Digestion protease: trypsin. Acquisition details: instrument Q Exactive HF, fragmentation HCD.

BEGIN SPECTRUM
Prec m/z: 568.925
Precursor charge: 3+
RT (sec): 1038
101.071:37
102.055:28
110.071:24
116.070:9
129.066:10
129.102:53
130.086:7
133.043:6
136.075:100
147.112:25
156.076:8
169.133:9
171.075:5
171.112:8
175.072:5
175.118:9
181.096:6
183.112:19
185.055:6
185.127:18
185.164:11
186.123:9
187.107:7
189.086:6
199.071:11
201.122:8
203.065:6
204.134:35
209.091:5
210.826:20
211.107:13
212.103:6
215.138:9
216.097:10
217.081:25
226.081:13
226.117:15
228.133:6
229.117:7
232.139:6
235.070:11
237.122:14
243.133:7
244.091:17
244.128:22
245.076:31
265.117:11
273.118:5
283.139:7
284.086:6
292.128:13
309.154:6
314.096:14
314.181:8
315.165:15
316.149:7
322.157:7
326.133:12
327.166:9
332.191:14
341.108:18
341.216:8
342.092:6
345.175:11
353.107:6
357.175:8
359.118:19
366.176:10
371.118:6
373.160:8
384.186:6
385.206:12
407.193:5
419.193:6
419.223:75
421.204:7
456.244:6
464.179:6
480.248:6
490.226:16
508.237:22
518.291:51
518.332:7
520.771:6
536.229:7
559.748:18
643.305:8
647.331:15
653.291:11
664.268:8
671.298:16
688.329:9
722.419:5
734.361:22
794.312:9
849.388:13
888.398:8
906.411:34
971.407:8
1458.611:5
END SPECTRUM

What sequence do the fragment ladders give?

The precursor ion at m/z 568.925 carries charge 3+, so its neutral mass is 1703.753 Da.

The y-ion series, read from the C-terminus, with a start of 19.018 (water plus a proton):
y1 147.112: +128.094 = K
y2 204.134: +57.022 = G
y3 332.191: +128.057 = Q
y4 419.223: +87.032 = S
y5 518.291: +99.068 = V
y6 647.331: +129.040 = E
y7 734.361: +87.030 = S
y8 849.388: +115.027 = D
y9 906.411: +57.023 = G
Going from the last y ion to the whole peptide (MH+): 798.35 = an unread stretch

The b ladder begins at 1.007 (a proton) and is read from the N-terminus:
b2 244.128: +243.121 = perhaps D + K, or G + W, or R + S (order unknown)
b3 345.175: +101.047 = T
b4 508.237: +163.062 = Y
b5 671.298: +163.061 = Y
b 971.407: +300.109 = perhaps H + Y, or N + W (order unknown)

From b 671.298, y 906.411 and the neutral mass: 128.06 = Q

What the steps support is [243.121]TYYQGDSEVSQGK; they leave the rest open.

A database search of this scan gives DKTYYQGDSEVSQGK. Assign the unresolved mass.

243.121 = DK (calculated 243.122)
Its calculated mass is 1703.764 Da, and the precursor gives 1703.753.

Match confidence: 0.99
Identified fragments:
147.112: y1
204.134: y2
332.191: y3
419.223: y4
518.291: y5
647.331: y6
734.361: y7
849.388: y8
906.411: y9
244.128: b2
345.175: b3
508.237: b4
671.298: b5
971.407: b8
129.102: y1-18
130.086: y1-17
186.123: y2-18
187.107: y2-17
314.181: y3-18
315.165: y3-17
888.398: y9-18
226.117: b2-18
327.166: b3-18
490.226: b4-18
653.291: b5-18
643.305: a5
273.118: int SQG
316.149: int SEV
464.179: int YQGD
101.071: Imm-Q
102.055: Imm-E
136.075: Imm-Y